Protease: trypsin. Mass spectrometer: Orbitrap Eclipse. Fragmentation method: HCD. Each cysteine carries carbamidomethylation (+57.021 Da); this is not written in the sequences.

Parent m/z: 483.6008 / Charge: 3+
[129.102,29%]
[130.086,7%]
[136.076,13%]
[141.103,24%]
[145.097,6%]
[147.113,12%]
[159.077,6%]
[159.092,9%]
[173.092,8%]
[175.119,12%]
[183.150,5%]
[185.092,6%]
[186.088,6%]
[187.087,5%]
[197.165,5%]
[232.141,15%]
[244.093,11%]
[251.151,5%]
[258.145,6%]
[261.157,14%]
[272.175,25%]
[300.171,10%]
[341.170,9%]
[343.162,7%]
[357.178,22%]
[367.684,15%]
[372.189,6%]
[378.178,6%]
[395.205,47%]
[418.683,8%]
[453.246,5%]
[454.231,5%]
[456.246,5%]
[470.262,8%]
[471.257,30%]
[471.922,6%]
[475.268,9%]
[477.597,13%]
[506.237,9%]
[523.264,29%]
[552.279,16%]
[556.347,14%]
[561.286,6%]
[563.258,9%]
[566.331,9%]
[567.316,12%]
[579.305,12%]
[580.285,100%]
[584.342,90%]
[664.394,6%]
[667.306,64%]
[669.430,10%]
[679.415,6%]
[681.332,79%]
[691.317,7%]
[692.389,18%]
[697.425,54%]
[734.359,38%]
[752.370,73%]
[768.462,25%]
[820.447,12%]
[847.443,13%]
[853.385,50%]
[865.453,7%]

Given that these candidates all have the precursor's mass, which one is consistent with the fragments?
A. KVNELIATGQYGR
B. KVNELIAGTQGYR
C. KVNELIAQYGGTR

A, which is KVNELIATGQYGR. Tally of matched b and y ions: 13 for A, 11 for B and 9 for C.

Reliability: near certain, 99%
Assignments: 136.08 (immonium Y); 145.10 (AT-CO internal); 159.08 (TG internal); 173.09 (AT internal); 175.12 (y1); 186.09 (GQ internal); 232.14 (y2); 244.09 (NE internal); 341.17 (y6^2); 343.16 (VNE internal); 357.18 (NEL internal); 367.68 (y7-H2O^2); 378.18 (y3-NH3); 395.21 (y3); 453.25 (b4-H2O); 454.23 (b4-NH3); 456.25 (VNEL internal); 470.26 (NELI internal); 471.26 (b4); 477.60 (parent-H2O^3); 506.24 (y4-NH3); 523.26 (y4); 556.35 (a5); 563.26 (y5-NH3); 566.33 (b5-H2O); 567.32 (b5-NH3); 580.29 (y5); 584.34 (b5); 669.43 (a6); 679.42 (b6-H2O); 681.33 (y6); 697.43 (b6); 734.36 (y7-H2O); 752.37 (y7); 768.46 (b7); 847.44 (y8-H2O); 865.45 (y8)